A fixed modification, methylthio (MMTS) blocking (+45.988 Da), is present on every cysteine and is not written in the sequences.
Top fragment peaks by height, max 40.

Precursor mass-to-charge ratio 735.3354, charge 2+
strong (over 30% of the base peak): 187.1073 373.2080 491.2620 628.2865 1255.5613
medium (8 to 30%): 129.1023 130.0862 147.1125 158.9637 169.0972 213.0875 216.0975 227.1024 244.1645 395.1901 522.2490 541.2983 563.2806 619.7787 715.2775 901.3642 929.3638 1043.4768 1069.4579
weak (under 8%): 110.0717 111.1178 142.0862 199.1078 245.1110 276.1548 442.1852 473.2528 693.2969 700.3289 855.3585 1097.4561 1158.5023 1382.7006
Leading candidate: no confident match
Neutral mass: 1468.656 Da

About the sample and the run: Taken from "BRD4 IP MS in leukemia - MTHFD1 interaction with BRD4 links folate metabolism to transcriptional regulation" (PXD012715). The biological source of the sample is Homo sapiens. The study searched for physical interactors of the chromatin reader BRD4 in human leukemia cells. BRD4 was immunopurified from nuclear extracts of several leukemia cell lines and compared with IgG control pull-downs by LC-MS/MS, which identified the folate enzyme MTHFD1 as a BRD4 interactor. Sample conditions: material: nuclear extract of leukemia cells; treatment: anti-BRD4 pull-down; extract: BRD4 immunopurification, on-bead digest. The proteins were cleaved with trypsin. For these measurements the instrument was Q Exactive and fragmentation was done by HCD.